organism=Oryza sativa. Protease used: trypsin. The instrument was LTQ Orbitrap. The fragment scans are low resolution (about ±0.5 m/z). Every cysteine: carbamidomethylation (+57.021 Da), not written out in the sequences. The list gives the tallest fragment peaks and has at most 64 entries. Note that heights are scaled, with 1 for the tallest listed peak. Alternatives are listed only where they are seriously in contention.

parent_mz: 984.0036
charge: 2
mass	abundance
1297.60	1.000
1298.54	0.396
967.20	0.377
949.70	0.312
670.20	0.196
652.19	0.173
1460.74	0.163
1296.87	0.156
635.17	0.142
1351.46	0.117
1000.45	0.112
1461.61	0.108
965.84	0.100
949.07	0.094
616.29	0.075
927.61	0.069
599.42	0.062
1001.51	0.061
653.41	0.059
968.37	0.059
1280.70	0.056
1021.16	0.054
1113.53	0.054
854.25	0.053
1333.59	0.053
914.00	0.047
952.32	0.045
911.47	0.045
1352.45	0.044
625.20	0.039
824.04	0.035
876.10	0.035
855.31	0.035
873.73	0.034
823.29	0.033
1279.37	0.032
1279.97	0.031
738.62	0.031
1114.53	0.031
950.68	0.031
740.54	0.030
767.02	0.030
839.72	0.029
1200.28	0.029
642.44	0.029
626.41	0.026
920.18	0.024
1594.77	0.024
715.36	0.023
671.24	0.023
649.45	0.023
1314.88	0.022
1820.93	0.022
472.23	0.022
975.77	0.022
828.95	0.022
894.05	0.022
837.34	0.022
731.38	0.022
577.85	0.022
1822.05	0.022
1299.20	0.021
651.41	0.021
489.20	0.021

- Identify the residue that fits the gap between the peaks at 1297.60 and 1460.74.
  Subtraction gives 163.14, which matches the residue mass of tyrosine (Y) (163.06).

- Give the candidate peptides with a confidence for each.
  GYTGQYPSLPSTVNQNLK
Reliability: 99%
Could also be: none

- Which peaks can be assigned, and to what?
  616.29	y5
715.36	y6
1000.45	y9
1113.53	y10
1297.60	y12
649.45	y12++
1460.74	y13
670.20	b6
854.25	b8
967.20	b9
1351.46	b13
1820.93	b17
1280.70	y12-NH3
489.20	b5-H2O
652.19	b6-H2O
837.34	b8-NH3
1333.59	b13-H2O
671.24	b6 isotope
855.31	b8 isotope
968.37	b9 isotope
1001.51	y9 isotope
1114.53	y10 isotope
1298.54	y12 isotope
1352.45	b13 isotope
1461.61	y13 isotope
1822.05	b17 isotope

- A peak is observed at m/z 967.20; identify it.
  The identity of the m/z 967.20 peak is b9: the first 9 residues (GYTGQYPSL), charge 1+.

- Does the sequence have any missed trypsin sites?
  None present.

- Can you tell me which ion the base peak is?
  Peak at m/z 1297.60, assigned y12: the last 12 residues (PSLPSTVNQNLK), charge 1+.